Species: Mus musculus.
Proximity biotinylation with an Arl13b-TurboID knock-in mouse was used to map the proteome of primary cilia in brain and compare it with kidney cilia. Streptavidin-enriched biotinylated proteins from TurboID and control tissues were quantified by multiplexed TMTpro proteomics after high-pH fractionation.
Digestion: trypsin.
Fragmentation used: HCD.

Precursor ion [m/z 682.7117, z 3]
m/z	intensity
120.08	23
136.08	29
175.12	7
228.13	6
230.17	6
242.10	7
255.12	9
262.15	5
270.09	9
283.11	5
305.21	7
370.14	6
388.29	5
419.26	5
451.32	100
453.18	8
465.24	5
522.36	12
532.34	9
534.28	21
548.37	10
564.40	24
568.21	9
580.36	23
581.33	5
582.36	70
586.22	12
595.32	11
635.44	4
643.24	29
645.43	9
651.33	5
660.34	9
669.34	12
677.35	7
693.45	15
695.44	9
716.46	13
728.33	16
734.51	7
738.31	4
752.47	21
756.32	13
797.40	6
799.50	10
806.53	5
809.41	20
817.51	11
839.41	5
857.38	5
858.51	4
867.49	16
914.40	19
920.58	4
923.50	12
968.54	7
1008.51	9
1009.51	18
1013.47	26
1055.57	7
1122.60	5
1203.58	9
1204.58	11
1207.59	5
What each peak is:
451.32  y1
136.08  Y immonium
1013.47  b6
580.36  y2
914.40  b5
693.45  y3
305.21  cleaved tag
857.38  b4
806.53  y4
465.24  b1
920.58  y5
Leading candidate: (+304.21)-C(+57.02)YNDGVINLLEK(+304.21)
Confidence: 0.99
Modified residues: a TMTpro tag on the N-terminus, carbamidomethylation on C1 and a TMTpro tag on K12 | Theoretical neutral mass: 2045.1113 Da | Share of listed intensity explained: 29% | Bonds covered: 9 of 11 | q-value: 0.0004 | Taxon: Mus musculus | Measured neutral mass: 2045.113 Da | Termini: one end was not made by the enzyme | Residues whose order the peaks leave open: Y2-D4